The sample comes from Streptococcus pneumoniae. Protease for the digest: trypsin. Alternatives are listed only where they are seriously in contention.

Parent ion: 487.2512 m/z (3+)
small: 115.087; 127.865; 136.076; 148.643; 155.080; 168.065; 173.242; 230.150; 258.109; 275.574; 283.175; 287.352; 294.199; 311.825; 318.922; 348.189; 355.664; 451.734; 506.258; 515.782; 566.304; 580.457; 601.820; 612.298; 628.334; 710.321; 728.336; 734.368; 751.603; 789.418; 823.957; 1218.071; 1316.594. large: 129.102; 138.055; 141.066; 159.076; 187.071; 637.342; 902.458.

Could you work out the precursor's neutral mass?
Computed: 1458.732 Da. Method: (m/z − 1.00728) × 3.

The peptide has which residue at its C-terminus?
K, that is, lysine.

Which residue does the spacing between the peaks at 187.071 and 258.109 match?
The residue matching the gap of 71.038 is alanine (A), residue mass 71.037.

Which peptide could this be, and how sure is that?
GEAATKPAEVSASNK, 99%

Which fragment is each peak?
ion	m/z
y(1)-H2O	129.102
a(2)	159.076
b(2)	187.071
internal TK	230.150
b(3)	258.109
y(3)	348.189
y(9)++	451.734
y(5)	506.258
y(10)++	515.782
y(11)++	566.304
y(12)++	601.820
y(13)-H2O++	628.334
y(13)++	637.342
y(7)	734.368
y(9)	902.458

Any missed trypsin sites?
Count: 0.

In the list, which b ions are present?
b2 and b3.

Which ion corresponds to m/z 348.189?
m/z 348.189, ion y(3), the last 3 residues (SNK), charge 1+.